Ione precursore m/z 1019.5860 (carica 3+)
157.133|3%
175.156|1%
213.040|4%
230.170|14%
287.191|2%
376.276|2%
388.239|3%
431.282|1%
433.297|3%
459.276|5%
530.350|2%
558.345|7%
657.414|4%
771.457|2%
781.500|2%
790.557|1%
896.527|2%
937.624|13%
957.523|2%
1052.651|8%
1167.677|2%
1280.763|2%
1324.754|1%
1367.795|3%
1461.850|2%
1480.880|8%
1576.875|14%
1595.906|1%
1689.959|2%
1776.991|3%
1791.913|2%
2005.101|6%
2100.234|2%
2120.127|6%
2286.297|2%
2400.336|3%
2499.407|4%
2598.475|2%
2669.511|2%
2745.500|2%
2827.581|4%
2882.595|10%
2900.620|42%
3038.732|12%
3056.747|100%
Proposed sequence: [+229.1629]-GTAVVNGEFK[+229.1629]DLSLDDFK[+229.1629]GK[+229.1629] 99%
PTMs: a TMT 6/10/11-plex tag on the N-terminus, a TMT 6/10/11-plex tag on K10, a TMT 6/10/11-plex tag on K18 and a TMT 6/10/11-plex tag on K20
Mass error: -0.1 ppm
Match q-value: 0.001
Order not shown by the fragments: G7-E8, F9-K10
Ions assigned: parent at 3056.747; intact tag at 230.170; b11 at 1576.875; y4 at 937.624; y5 at 1052.651; y9 at 1480.880; b4 at 558.345; b15 at 2005.101; b16 at 2120.127; b3 at 459.276; b5 at 657.414; y16 at 2499.407; y2 at 433.297; b13 at 1776.991; y15 at 2400.336; b2 at 388.239; y8 at 1367.795; y14 at 2286.297; b10 at 1461.850; y6 at 1167.677; y12 at 2100.234; y1 at 376.276; a4 at 530.350; y17 at 2598.475; b8 at 957.523; b12 at 1689.959; b6 at 771.457; b1 at 287.191; y18 at 2669.511; y7 at 1280.763; y3 at 790.557; a3 at 431.282; y10 at 1595.906

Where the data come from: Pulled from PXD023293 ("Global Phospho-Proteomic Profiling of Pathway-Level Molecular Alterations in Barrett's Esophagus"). The sample comes from Homo sapiens. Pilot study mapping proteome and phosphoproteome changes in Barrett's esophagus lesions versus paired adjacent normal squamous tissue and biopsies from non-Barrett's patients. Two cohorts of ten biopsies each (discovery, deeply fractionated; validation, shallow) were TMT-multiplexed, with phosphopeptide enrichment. enzyme=trypsin. The experiment used Q Exactive HF-X as its mass spectrometer. Charge deconvolution was applied to those fragments whose charge was readable.